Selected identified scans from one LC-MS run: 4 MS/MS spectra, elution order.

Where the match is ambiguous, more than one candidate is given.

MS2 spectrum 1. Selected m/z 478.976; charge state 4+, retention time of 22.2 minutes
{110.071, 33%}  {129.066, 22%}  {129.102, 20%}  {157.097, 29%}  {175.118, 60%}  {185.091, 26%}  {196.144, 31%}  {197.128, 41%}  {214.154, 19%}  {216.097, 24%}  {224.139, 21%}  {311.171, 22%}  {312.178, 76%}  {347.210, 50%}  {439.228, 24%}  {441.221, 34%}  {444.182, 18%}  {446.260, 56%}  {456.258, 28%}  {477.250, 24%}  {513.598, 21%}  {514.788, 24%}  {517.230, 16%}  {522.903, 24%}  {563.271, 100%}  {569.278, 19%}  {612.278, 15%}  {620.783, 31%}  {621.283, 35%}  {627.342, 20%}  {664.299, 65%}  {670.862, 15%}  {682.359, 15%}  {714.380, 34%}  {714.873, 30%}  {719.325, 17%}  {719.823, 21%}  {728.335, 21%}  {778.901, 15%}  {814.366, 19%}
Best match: QLSQQSDGDRDLQEHR as its M+1 isotope, probability 0.90
Calculated mass: 1910.8831 Da
From protein: Exocyst complex component 8 (EXOC8, Q8IYI6)
Fragment matches: 563.271 is y9^2+, 312.178 is y2, 664.299 is y11^2+, 175.118 is y1, 621.283 is y10^2+ 13C, 441.221 is y3, 110.071 is imm. H, 620.783 is y10^2+, 477.250 is y7^2+, 216.097 is int SQ, 439.228 is b4-H2O, 311.171 is b3-H2O, 719.823 is y12-NH3^2+, 224.139 is b2-H2O, 728.335 is y12^2+, 569.278 is y4, 214.154 is a2, 444.182 is int DGDR, 719.325 is y12-H2O^2+, 682.359 is y5, 612.278 is y10-NH3^2+

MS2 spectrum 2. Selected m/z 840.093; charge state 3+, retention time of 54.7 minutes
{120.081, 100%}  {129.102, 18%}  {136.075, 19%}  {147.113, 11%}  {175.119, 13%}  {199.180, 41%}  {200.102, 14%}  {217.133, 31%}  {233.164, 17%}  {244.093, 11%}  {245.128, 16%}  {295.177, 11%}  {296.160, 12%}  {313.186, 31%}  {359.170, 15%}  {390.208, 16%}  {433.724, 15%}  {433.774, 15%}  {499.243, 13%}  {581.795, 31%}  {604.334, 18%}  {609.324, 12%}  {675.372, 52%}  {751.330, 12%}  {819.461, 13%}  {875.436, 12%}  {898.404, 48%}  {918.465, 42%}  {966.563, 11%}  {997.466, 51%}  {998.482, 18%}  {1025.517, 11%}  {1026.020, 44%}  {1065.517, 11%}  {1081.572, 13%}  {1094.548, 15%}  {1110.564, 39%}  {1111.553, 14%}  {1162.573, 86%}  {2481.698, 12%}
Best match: APDPQAGNFVLVFPFNEATLGASR, probability 0.90
Calculated mass: 2517.2652 Da
From protein: Probable tubulin polyglutamylase TTLL2 (TTLL2, Q9BWV7)
Fragment matches: 120.081 is imm. F, 1162.573 is y11, 675.372 is y7, 997.466 is b10, 898.404 is b9, 918.465 is y9, 1110.564 is b11, 581.795 is y11^2+, 604.334 is y6, 245.128 is y2-NH3, 390.208 is y4, 359.170 is int PFN, 200.102 is int QA, 175.119 is y1, 751.330 is b8, 1065.517 is y10, 244.093 is int NE

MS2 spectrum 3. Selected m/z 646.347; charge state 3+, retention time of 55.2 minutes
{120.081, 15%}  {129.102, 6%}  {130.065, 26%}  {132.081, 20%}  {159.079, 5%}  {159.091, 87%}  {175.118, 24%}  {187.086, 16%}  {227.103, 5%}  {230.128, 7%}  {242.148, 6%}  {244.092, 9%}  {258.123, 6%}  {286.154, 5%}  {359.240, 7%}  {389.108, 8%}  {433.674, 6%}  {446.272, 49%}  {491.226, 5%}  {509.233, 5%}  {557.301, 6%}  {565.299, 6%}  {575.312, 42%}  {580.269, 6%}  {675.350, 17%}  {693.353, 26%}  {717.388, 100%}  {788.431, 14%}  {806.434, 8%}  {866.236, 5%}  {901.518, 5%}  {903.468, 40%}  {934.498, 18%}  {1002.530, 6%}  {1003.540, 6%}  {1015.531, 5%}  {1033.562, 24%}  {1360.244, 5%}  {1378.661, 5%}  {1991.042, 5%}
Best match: AGPGPEALLQVWAAESALR as its M+1 isotope, probability 0.90
Calculated mass: 1935.0214 Da
From protein: RCC1 domain-containing protein 1 (RCCD1, A6NED2)
Fragment matches: 717.388 is y7, 159.091 is imm. W, 446.272 is y4, 575.312 is y5, 903.468 is y8, 693.353 is b8, 1033.562 is b11, 175.118 is y1, 934.498 is b10, 675.350 is b8-H2O, 788.431 is b9-H2O, 806.434 is b9, 230.128 is int WA-CO, 359.240 is y3, 258.123 is int WA, 565.299 is int PGPEAL, 580.269 is b7, 1003.540 is y9 13C, 242.148 is int LQ, 1002.530 is y9, 557.301 is y5-H2O, 286.154 is int VW, 509.233 is b6, 227.103 is int PE, 491.226 is b6-H2O

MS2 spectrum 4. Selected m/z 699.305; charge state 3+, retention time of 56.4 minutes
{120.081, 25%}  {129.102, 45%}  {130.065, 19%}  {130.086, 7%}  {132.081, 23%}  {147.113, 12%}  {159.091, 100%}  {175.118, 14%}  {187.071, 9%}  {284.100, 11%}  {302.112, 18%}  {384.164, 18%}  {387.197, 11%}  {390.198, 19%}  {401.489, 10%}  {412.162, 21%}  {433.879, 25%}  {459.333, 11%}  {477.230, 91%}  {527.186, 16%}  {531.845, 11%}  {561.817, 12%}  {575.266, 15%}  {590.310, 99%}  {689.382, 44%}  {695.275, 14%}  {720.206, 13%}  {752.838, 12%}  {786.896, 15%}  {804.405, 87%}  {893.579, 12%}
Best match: EGGWDSVQDWMDVLSGGEK as its M+1 isotope, probability 0.90
Calculated mass: 2093.9000 Da
From protein: ATP-binding cassette sub-family D member 3 (ABCD3, P28288)
Fragment matches: 159.091 is imm. W, 590.310 is y6, 477.230 is y5, 804.405 is y8, 129.102 is y1-H2O, 689.382 is y7, 412.162 is b4-H2O, 390.198 is y4, 302.112 is int WD, 527.186 is b5-H2O, 147.113 is y1, 187.071 is b2, 130.086 is y1-NH3

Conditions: The sample originates from Homo sapiens. The proteins had been digested by trypsin. Fragmentation technique: HCD.